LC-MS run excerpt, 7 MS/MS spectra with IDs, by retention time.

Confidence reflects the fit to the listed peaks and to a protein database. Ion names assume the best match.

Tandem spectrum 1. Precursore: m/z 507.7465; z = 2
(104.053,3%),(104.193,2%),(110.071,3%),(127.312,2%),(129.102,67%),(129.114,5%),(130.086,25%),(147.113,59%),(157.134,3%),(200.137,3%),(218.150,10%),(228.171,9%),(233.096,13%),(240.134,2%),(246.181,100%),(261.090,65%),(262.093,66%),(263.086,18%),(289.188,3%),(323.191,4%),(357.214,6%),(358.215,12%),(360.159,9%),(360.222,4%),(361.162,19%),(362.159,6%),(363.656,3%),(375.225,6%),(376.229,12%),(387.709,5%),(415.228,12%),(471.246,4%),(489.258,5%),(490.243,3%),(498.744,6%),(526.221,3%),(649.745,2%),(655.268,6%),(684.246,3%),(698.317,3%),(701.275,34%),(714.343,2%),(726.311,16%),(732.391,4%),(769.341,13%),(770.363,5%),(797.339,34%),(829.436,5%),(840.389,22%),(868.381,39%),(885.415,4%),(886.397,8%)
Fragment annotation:
147.113,y_1 +K
218.150,y_2 +A
289.188,y_3 +A
360.222,y_4 +A
489.258,y_5 +E
323.191,y_6++ +R
387.709,y_7++ +E
526.221,b_4
655.268,b_5 +E
726.311,b_6 +A
363.656,b_6++
797.339,b_7 +A
868.381,b_8 +A
129.102,y_1-H2O
130.086,y_1-NH3
769.341,a_7
840.389,a_8
498.744,precursor-H2O++
129.114,imm. R
Candidate peptides:
  [-17.0265]-QEEREAAAK (almost certain)
Modifications: cyclisation to pyroglutamate on the N-terminus | Intensity explained: 42% | Cleavages seen: 7 of 8 | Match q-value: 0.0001 | Species: Akkermansia muciniphila

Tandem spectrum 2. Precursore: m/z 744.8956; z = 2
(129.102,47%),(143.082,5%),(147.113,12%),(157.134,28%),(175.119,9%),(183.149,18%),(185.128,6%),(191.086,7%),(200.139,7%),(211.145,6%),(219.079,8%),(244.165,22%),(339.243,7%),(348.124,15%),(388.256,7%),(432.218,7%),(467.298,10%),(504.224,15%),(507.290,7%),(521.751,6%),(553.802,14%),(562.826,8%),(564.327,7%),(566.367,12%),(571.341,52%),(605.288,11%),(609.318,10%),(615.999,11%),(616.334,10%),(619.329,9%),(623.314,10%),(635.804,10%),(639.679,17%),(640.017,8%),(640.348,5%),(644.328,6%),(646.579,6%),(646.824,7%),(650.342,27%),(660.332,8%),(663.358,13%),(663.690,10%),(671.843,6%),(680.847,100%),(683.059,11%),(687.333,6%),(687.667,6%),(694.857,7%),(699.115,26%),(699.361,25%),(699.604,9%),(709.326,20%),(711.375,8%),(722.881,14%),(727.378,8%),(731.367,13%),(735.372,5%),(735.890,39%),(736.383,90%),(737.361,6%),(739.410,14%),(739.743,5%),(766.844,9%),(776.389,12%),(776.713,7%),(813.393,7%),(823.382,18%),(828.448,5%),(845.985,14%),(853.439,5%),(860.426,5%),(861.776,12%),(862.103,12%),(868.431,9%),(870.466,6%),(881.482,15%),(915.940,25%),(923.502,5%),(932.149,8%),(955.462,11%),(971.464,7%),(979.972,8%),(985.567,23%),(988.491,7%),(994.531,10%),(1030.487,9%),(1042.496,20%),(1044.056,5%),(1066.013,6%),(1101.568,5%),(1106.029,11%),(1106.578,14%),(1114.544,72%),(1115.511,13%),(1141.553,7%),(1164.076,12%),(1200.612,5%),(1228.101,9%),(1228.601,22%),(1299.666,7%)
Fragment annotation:
147.113,y_1 +K
244.165,y_2 +P
619.329,y_5 +PMF
985.567,y_8 +PLR
571.341,y_9++ +R
348.124,b_3 +MTD
504.224,b_4 +R
870.466,b_7 +PLR
623.314,b_10++ +PMF
671.843,b_11++ +P
129.102,y_1-H2O
562.826,y_9-NH3++
853.439,b_7-NH3
1228.601,b_10-NH3
735.890,precursor-H2O++
736.383,precursor-NH3++
Candidate peptides:
  MTDRPLRPMFPK (highly likely)
Modifications: none | Intensity explained: 27% | Cleavages seen: 5 of 11 | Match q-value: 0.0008 | Species: Akkermansia muciniphila

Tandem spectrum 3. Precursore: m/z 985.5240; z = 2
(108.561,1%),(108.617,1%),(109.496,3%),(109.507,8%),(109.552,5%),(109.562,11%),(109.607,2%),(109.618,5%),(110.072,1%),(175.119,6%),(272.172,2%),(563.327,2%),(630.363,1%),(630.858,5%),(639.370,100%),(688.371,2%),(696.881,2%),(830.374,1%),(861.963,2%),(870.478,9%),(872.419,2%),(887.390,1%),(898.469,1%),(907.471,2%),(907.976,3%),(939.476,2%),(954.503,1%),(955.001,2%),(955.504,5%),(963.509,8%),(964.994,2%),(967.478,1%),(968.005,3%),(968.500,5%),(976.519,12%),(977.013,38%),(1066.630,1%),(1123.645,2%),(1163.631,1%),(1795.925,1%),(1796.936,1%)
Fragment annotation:
175.119,y_1 +R
563.327,y_4 +FQL
639.370,y_10++
696.881,y_11++ +D
870.478,y_14++ +SFL
830.374,b_7
887.390,b_8 +G
1795.925,b_15
898.469,b_15++
1066.630,y_8-NH3
1123.645,y_9-NH3
630.858,y_10-NH3++
688.371,y_11-NH3++
861.963,y_14-NH3++
976.519,precursor-H2O++
977.013,precursor-NH3++
110.072,imm. H
1796.936,b_15 13C
Candidate peptides:
  TESFLDHGHKVRFQLR (highly likely)
Modifications: none | Intensity explained: 71% | Cleavages seen: 7 of 15 | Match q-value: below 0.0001 | Species: Akkermansia muciniphila

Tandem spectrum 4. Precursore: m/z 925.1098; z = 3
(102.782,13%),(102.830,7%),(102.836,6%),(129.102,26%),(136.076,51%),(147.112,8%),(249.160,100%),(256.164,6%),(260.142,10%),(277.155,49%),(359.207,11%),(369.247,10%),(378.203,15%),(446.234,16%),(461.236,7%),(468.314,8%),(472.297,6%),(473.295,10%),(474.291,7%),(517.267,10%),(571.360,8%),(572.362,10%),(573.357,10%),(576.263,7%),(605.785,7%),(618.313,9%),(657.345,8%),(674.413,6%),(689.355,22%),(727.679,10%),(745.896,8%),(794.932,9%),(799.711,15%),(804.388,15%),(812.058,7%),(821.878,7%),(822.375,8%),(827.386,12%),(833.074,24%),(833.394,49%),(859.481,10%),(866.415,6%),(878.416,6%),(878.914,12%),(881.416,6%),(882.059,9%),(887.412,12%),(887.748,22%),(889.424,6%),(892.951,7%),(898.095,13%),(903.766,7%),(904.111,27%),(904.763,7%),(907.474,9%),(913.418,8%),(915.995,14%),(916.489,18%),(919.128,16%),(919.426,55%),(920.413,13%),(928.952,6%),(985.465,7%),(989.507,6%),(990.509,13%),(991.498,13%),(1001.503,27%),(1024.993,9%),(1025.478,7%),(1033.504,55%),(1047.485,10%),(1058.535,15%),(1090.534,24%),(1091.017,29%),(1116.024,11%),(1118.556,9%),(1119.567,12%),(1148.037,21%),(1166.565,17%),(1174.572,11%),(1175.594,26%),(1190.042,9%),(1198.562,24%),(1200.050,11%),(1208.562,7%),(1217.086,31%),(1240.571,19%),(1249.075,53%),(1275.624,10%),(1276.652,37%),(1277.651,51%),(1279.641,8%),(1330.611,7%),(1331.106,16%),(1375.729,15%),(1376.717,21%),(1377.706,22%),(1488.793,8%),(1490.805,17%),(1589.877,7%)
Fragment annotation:
147.112,y_1 +K
446.234,y_5
517.267,y_6 +A
618.313,y_7 +T
689.355,y_8 +A
804.388,y_9 +D
605.785,y_12++ +YKD
821.878,y_15++ +RM[+15.9949]E
878.416,y_16++ +L
1033.504,y_19++ +PNV
1090.534,y_20++ +N
1148.037,y_21++ +D
1198.562,y_22++ +T
1249.075,y_23++ +T
1330.611,y_24++ +Y
887.412,y_24+++
277.155,b_2 +LY
378.203,b_3 +T
919.426,b_8
985.465,b_16++
129.102,y_1-H2O
1001.503,y_19-CH4SO++
1024.993,y_19-NH3++
1166.565,y_22-CH4SO++
1190.042,y_22-NH3++
1217.086,y_23-CH4SO++
1240.571,y_23-NH3++
461.236,b_4-H2O
576.263,b_5-H2O
249.160,a_2
136.076,imm. Y
822.375,y_15++ 13C
878.914,y_16++ 13C
887.748,y_24+++ 13C
1331.106,y_24++ 13C
Candidate peptides:
  LYTTDNPNVLRM[+15.9949]EYKDDATAGNGAK (almost certain)
Modifications: oxidation on M12 | Intensity explained: 49% | Cleavages seen: 16 of 24 | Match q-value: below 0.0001 | Species: Akkermansia muciniphila

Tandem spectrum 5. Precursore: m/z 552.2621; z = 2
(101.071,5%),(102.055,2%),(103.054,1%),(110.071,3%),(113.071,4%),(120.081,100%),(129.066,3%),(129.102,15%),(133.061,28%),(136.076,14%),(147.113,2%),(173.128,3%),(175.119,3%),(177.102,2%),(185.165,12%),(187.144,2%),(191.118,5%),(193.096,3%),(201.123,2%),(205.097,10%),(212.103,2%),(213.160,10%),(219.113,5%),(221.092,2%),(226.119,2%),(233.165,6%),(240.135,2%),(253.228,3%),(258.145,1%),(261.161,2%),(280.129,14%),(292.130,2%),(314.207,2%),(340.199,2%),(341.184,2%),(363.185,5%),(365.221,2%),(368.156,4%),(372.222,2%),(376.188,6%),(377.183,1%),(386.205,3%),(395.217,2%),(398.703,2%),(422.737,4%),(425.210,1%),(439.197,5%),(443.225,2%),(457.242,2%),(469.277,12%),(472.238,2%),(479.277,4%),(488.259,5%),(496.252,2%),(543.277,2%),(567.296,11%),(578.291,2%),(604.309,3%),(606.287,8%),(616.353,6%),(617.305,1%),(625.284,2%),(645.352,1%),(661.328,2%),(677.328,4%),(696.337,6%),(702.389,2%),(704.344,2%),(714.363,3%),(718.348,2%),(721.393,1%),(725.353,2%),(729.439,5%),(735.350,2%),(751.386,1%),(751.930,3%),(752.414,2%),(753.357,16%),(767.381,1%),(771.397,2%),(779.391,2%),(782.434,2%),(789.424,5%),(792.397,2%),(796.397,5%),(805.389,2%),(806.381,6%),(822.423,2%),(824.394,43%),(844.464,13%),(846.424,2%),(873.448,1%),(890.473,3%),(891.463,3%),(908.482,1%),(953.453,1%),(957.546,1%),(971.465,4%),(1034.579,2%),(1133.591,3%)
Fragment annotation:
147.113,y_1 +K
258.145,b_2 +KE
496.252,b_4 +TH
567.296,b_5 +A
129.102,y_1-H2O
240.135,b_2-H2O
341.184,b_3-H2O
102.055,imm. E
110.071,imm. H
Candidate peptides:
  KETHAGDSMK (highly likely)
Modifications: none | Intensity explained: 7% | Cleavages seen: 4 of 9 | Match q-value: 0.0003 | Species: Akkermansia muciniphila

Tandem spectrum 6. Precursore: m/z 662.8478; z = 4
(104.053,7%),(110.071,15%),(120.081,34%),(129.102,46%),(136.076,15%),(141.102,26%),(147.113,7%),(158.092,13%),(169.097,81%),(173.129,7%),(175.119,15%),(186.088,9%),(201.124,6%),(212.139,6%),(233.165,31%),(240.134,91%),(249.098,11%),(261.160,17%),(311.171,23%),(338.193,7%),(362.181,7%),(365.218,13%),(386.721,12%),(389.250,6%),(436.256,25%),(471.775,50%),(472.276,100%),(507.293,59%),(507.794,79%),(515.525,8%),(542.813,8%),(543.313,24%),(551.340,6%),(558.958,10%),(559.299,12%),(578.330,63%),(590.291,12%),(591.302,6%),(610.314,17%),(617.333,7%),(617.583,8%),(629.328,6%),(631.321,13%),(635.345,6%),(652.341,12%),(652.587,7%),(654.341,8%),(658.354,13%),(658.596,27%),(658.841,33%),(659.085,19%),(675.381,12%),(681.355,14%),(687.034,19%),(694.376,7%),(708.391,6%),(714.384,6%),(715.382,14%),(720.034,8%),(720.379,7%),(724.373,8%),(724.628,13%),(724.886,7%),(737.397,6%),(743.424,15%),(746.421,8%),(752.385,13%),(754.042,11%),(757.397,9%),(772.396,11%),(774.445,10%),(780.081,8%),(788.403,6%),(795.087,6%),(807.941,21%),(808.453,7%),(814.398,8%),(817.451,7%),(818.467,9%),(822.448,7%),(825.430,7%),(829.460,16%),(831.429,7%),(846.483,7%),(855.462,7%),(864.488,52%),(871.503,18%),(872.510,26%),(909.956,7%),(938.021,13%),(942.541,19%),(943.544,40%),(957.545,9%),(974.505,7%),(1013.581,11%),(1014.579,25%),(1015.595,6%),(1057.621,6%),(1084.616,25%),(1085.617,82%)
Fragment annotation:
175.119,y_1 +R
389.250,y_3 +TL
610.314,y_11++
724.373,y_13++ +LD
687.034,y_18+++
249.098,b_2 +[-17.0265]-QH
362.181,b_3 +L
590.291,b_5 +LD
974.505,b_8 +LRD
715.382,b_12++
772.396,b_13++ +N
558.958,b_14+++ +M
909.956,b_16++ +SG
754.042,b_20+++
825.430,b_22+++ +TL
158.092,y_1-NH3
714.384,y_6-NH3
658.354,precursor-H2O++++
658.596,precursor-NH3++++
104.053,imm. M
110.071,imm. H
658.841,precursor-NH3++++ 13C
Candidate peptides:
  [-17.0265]-QHLLDLRDRALDNMSGVARDTLR (highly likely)
Modifications: cyclisation to pyroglutamate on the N-terminus | Intensity explained: 15% | Cleavages seen: 11 of 22 | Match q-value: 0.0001 | Species: Akkermansia muciniphila

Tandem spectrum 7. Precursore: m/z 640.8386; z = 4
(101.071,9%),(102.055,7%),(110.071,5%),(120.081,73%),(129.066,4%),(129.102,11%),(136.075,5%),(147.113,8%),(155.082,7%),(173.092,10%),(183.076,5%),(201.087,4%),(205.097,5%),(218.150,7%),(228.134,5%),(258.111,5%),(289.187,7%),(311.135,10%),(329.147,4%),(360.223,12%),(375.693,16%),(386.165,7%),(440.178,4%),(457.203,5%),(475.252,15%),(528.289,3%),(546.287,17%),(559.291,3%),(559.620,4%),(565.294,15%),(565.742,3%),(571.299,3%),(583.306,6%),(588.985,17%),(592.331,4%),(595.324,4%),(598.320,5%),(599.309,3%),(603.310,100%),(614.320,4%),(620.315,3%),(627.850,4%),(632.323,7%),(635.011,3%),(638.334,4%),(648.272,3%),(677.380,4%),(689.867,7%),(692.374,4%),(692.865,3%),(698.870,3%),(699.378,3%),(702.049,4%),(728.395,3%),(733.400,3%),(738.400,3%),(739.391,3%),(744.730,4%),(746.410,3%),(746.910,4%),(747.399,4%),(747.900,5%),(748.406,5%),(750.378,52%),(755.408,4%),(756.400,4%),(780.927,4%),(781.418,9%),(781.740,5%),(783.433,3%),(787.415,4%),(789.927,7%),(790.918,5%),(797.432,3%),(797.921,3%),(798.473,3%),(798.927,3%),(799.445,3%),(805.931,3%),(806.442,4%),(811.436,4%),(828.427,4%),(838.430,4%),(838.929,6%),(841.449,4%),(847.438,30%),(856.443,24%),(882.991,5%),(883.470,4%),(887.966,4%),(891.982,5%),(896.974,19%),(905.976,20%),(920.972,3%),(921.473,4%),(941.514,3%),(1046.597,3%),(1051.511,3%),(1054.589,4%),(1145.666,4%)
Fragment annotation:
147.113,y_1 +K
218.150,y_2 +A
289.187,y_3 +A
360.223,y_4 +A
475.252,y_5 +D
546.287,y_6 +A
603.310,y_7 +G
750.378,y_8 +F
375.693,y_8++
1051.511,y_11 +SDV
744.730,y_21+++
787.415,y_22+++ +Q
201.087,b_2 +EA
329.147,b_3 +Q
698.870,b_12++
755.408,b_13++ +I
798.927,b_14++ +S
856.443,b_15++ +D
571.299,b_15+++
905.976,b_16++ +V
129.102,y_1-H2O
183.076,b_2-H2O
311.135,b_3-H2O
440.178,b_4-H2O
648.272,b_6-H2O
689.867,b_12-H2O++
746.410,b_13-H2O++
789.927,b_14-H2O++
847.438,b_15-H2O++
896.974,b_16-H2O++
102.055,a_1
173.092,a_2
129.066,int GA
205.097,int FG
258.111,int QE
101.071,imm. Q
110.071,imm. H
120.081,imm. F
746.910,b_13-H2O++ 13C
Candidate peptides:
  EAQEAHSFIRKVISDVFGADAAAK (almost certain)
Modifications: none | Intensity explained: 66% | Cleavages seen: 14 of 23 | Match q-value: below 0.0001 | Species: Akkermansia muciniphila

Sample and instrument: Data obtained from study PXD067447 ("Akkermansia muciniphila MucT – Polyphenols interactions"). The sample analysed here came from Akkermansia muciniphila ATCC BAA-835. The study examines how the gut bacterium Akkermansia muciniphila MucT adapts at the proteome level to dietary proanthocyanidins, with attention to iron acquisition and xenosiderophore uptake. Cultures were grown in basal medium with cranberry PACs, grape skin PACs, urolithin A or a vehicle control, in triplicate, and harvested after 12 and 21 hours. Conditions of this sample: strain: MucT (ATCC BAA-835); material: cells; medium: basal medium; treatment: vehicle control; time: 21 h. Enzyme used for proteolysis: trypsin. Recorded with HCD fragmentation (instrument: Orbitrap Exploris 480).